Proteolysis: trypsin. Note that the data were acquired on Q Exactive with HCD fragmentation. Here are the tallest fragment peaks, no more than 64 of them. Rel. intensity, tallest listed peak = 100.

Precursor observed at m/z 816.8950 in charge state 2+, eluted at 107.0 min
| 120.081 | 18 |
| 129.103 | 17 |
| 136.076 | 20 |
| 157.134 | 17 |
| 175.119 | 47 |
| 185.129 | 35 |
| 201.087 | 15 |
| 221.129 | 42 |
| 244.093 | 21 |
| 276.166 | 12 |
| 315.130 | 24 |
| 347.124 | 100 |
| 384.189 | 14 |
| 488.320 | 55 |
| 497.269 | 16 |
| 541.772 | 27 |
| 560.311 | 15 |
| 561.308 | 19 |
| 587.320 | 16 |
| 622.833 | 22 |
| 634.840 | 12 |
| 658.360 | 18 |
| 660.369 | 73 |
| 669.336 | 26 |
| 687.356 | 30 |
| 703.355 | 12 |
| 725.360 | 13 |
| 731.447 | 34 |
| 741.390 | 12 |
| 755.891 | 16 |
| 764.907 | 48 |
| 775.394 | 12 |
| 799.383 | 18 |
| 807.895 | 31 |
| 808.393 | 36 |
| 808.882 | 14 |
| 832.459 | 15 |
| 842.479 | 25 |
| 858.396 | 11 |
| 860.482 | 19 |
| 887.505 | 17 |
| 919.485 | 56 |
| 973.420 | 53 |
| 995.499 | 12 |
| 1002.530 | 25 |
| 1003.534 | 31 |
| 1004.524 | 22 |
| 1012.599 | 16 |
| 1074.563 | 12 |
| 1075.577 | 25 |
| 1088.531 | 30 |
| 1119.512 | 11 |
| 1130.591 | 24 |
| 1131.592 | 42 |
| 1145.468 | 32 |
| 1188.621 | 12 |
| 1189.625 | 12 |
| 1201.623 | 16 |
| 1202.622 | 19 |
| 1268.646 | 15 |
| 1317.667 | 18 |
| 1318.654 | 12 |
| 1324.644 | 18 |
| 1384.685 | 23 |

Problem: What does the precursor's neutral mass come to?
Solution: 1631.775 Da, i.e. (m/z − 1.00728) × 2.

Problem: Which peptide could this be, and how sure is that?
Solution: GSDEARLEN[Deamidated]GDISLR
Est. probability: 99%

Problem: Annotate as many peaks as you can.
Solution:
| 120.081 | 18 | ?
| 129.103 | 17 | ?
| 136.076 | 20 | ?
| 157.134 | 17 | ?
| 175.119 | 47 | y(1)
| 185.129 | 35 | ?
| 201.087 | 15 | ?
| 221.129 | 42 | ?
| 244.093 | 21 | ?
| 276.166 | 12 | ?
| 315.130 | 24 | ?
| 347.124 | 100 | ?
| 384.189 | 14 | ?
| 488.320 | 55 | y(4)
| 497.269 | 16 | ?
| 541.772 | 27 | ?
| 560.311 | 15 | ?
| 561.308 | 19 | ?
| 587.320 | 16 | y(10)++
| 622.833 | 22 | y(11)++
| 634.840 | 12 | ?
| 658.360 | 18 | ?
| 660.369 | 73 | y(6)
| 669.336 | 26 | ?
| 687.356 | 30 | y(12)++
| 703.355 | 12 | ?
| 725.360 | 13 | ?
| 731.447 | 34 | ?
| 741.390 | 12 | ?
| 755.891 | 16 | ?
| 764.907 | 48 | ?
| 775.394 | 12 | y(7)
| 799.383 | 18 | ?
| 807.895 | 31 | precursor-H2O++
| 808.393 | 36 | precursor-NH3++
| 808.882 | 14 | ?
| 832.459 | 15 | ?
| 842.479 | 25 | ?
| 858.396 | 11 | b(8)
| 860.482 | 19 | ?
| 887.505 | 17 | ?
| 919.485 | 56 | ?
| 973.420 | 53 | b(9)
| 995.499 | 12 | ?
| 1002.530 | 25 | ?
| 1003.534 | 31 | ?
| 1004.524 | 22 | ?
| 1012.599 | 16 | ?
| 1074.563 | 12 | ?
| 1075.577 | 25 | ?
| 1088.531 | 30 | ?
| 1119.512 | 11 | ?
| 1130.591 | 24 | ?
| 1131.592 | 42 | ?
| 1145.468 | 32 | b(11)
| 1188.621 | 12 | ?
| 1189.625 | 12 | ?
| 1201.623 | 16 | ?
| 1202.622 | 19 | ?
| 1268.646 | 15 | ?
| 1317.667 | 18 | ?
| 1318.654 | 12 | ?
| 1324.644 | 18 | ?
| 1384.685 | 23 | ?

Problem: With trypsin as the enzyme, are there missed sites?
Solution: Yes: after R6 (1 in all).

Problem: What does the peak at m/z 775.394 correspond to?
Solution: The peak at m/z 775.394 comes from y(7), that is, the last 7 residues (NGDISLR), charge 1+.